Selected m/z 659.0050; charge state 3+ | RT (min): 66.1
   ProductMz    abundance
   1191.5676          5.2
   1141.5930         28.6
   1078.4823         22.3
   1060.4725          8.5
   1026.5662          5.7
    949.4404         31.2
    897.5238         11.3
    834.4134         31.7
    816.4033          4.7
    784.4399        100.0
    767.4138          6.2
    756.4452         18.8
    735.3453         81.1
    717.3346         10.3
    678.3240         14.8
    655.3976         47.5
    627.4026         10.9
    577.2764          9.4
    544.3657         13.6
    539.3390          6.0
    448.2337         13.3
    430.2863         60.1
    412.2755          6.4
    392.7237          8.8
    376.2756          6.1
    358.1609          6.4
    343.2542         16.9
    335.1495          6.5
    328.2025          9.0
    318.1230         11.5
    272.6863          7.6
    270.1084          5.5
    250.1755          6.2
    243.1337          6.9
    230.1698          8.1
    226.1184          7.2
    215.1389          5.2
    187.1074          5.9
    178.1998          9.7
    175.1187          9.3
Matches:
1) [+229.1629]-LSPQELEDVGTELC[+57.0215]R: 99%
Bond coverage: 13 of 14
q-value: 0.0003
Order taken from the database: P3-Q4
Peaks accounted for:
| m/z | ion |
|---|---|
| 175.12 | y1 |
| 215.14 | int EL-CO |
| 226.12 | int PQ |
| 230.17 | tag ion |
| 243.13 | int EL |
| 318.12 | y2-NH3 |
| 335.15 | y2 |
| 343.25 | b1 |
| 358.16 | int LED |
| 412.28 | b2-H2O |
| 430.29 | b2 |
| 448.23 | y3 |
| 577.28 | y4 |
| 627.40 | a4 |
| 655.40 | b4 |
| 678.32 | y5 |
| 717.33 | y6-H2O |
| 735.35 | y6 |
| 756.45 | a5 |
| 767.41 | b5-NH3 |
| 784.44 | b5 |
| 816.40 | y7-H2O |
| 834.41 | y7 |
| 897.52 | b6 |
| 949.44 | y8 |
| 1026.57 | b7 |
| 1060.47 | y9-H2O |
| 1078.48 | y9 |
| 1141.59 | b8 |
| 1191.57 | y10 |

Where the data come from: The specimen is from Mus musculus. Sample details: run type: fraction series; material: liver; genotype: Hlcs floxed; time: 24 h fasted; tmt mix: eGFP-injected control and iCre-injected Hlcs liver knockout; fraction: 18. The enzyme used for digestion was trypsin. The instrument was Orbitrap Fusion Lumos, and the fragmentation method was HCD.